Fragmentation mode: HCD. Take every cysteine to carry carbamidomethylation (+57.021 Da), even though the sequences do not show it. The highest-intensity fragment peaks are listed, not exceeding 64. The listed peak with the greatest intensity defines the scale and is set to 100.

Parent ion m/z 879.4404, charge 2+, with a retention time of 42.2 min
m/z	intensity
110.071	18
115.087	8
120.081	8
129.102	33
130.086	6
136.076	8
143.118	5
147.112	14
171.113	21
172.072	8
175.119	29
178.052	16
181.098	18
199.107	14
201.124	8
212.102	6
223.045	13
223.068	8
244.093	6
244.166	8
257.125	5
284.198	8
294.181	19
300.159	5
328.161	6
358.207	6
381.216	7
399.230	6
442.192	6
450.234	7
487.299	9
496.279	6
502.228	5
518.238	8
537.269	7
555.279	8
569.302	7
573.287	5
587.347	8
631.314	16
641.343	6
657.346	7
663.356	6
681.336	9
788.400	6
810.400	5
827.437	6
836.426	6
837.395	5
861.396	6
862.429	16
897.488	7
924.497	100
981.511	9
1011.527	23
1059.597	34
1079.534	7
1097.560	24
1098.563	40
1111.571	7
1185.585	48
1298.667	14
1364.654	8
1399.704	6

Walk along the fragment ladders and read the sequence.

Neutral precursor mass: 1756.866 Da, from m/z 879.4404 at charge 2+.

We read the y series from the C-terminus, starting from water plus a proton (19.018):
y1 147.112: +128.094 = K
y2 244.166: +97.054 = P
y3 358.207: +114.041 = N
y4 518.238: +160.031 = C(+57.02)
y5 631.314: +113.076 = L/I
y7 827.437: +196.123 = a mass that would fit P + V
y8 924.497: +97.060 = P
y9 1011.527: +87.030 = S
y10 1098.563: +87.036 = S
y11 1185.585: +87.022 = S
y12 1298.667: +113.082 = L/I
y13 1399.704: +101.037 = T
Spacing between the final y ion and MH+: 358.17 = an unassigned stretch

Partial sequence: [gap 358.17]TLSSSP[gap 196.123]LCNPK. Read L as L or I.

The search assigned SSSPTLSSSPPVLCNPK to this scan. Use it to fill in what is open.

358.17 = SSSP (calculated 358.149)
196.123 = PV (calculated 196.121)
Calculated mass 1756.867 Da; observed 1756.866 Da.

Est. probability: 99%
Peaks accounted for:
129.102 y1-H2O
130.086 y1-NH3
147.112 y1
244.093 b3-H2O
244.166 y2
294.181 int. PPV
358.207 y3
442.192 b5-H2O
518.238 y4
555.279 b6-H2O
573.287 b6
631.314 y5
681.336 int. PPVLCN
827.437 y7
924.497 y8
1011.527 y9
1098.563 y10
1185.585 y11
1298.667 y12
1399.704 y13